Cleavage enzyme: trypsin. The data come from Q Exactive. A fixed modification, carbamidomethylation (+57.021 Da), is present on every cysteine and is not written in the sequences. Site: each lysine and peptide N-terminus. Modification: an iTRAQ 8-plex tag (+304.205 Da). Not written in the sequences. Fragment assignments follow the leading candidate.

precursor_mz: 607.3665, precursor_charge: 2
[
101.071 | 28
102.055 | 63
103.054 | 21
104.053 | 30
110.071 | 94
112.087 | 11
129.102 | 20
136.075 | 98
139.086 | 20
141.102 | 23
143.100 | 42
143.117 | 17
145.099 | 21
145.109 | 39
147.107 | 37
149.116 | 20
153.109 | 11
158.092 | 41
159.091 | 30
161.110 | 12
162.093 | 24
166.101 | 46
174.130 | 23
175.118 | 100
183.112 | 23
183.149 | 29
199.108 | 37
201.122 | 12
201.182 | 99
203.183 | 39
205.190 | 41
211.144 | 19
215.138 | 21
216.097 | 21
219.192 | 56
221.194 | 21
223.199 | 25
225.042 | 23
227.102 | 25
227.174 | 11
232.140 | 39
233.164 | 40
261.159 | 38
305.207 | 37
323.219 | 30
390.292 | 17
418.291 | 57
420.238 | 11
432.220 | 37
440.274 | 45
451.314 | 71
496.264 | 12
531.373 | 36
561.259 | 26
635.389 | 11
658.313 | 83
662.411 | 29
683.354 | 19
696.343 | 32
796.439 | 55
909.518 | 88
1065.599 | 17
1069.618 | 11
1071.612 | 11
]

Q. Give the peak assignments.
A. 104.053 -> immonium M, 112.087 -> immonium R-NH3, 136.075 -> immonium Y, 158.092 -> y1-NH3, 175.118 -> y1, 305.207 -> whole tag, 390.292 -> a1, 418.291 -> b1, 531.373 -> b2, 662.411 -> b3, 683.354 -> y5, 796.439 -> y6

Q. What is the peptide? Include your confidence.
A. LLMLYTR
Confidence: 85%

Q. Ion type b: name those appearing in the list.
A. b1, b2 and b3.